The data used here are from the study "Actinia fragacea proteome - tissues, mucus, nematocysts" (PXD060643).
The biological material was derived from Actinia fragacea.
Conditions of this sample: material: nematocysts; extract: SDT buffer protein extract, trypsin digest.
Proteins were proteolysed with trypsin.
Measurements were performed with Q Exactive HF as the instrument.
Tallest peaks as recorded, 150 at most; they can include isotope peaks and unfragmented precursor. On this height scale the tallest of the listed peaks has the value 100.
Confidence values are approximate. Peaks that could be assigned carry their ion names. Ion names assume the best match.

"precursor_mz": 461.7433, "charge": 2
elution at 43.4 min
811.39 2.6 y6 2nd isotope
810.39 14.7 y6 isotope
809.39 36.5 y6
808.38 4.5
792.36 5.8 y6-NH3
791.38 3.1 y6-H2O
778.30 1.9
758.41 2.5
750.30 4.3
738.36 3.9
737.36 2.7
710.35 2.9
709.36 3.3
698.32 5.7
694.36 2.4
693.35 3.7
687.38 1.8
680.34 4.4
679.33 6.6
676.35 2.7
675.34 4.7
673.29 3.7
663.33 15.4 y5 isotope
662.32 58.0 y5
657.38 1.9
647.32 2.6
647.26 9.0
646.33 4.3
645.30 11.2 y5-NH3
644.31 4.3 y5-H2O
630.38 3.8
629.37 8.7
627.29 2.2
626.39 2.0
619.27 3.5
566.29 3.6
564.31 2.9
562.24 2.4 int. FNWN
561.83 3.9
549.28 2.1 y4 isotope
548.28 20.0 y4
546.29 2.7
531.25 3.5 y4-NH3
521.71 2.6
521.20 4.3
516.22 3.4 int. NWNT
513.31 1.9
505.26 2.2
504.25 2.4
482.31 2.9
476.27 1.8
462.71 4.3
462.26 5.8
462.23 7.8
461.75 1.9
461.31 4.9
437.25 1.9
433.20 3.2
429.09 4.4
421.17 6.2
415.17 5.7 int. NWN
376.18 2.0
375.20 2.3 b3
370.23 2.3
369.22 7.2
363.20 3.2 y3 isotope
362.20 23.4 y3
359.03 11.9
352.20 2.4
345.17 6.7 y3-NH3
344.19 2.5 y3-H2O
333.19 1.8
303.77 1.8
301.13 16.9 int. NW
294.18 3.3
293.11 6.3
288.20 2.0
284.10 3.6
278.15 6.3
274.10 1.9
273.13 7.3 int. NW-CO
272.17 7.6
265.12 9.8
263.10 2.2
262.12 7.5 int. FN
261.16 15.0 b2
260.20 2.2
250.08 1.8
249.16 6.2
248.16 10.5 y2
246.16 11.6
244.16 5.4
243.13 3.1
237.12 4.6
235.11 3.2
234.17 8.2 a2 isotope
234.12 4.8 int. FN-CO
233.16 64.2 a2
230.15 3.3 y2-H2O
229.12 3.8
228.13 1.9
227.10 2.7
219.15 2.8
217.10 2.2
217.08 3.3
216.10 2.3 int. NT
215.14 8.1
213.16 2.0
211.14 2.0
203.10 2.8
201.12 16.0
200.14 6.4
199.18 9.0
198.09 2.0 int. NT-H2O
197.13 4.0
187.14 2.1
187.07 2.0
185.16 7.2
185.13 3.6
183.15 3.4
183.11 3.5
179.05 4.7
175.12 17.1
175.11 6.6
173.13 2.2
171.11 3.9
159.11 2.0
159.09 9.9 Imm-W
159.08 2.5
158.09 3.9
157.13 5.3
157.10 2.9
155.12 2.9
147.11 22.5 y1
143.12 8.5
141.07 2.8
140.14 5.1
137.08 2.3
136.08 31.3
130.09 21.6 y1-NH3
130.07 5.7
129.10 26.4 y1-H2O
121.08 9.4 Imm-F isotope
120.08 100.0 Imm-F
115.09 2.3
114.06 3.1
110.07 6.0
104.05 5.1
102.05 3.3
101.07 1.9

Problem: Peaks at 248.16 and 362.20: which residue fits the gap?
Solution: Peak-to-peak difference 114.04; matches asparagine (N), residue mass 114.04.

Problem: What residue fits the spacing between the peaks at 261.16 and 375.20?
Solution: Observed 114.04, residue mass 114.04, matched to asparagine (N).

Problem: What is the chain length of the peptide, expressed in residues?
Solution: Peptide length = 7 residues.

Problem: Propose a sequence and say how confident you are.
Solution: LFNWNTK
ID confidence: 99%